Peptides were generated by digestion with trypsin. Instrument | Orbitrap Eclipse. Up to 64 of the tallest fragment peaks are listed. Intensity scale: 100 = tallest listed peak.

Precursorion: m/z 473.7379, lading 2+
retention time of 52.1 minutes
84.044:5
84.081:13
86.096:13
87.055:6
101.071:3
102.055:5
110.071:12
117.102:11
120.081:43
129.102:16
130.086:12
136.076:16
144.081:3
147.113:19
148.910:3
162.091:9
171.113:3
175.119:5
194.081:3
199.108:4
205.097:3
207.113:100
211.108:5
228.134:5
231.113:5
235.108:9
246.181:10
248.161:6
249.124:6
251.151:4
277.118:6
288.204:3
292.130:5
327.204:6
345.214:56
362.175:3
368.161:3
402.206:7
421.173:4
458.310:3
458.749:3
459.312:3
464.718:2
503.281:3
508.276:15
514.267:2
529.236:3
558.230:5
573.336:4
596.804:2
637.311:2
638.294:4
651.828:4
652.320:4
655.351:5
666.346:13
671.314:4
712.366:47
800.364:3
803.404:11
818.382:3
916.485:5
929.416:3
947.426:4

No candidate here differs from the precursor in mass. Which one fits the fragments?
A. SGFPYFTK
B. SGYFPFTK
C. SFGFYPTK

Answer: C (SFGFYPTK).

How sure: 99%
Explained peaks: 207.113 (a2) | 345.214 (y3) | 712.366 (y6) | 120.081 (imm(F)) | 147.113 (y1) | 136.076 (imm(Y)) | 129.102 (y1-H2O) | 508.276 (y4) | 84.081 (imm(K-NH3)) | 130.086 (y1-NH3) | 235.108 (b2) | 248.161 (y2) | 327.204 (y3-H2O) | 292.130 (b3) | 655.351 (y5) | 199.108 (int PT) | 368.161 (int GFY) | 205.097 (int FG) | 800.364 (b7) | 171.113 (int PT-CO)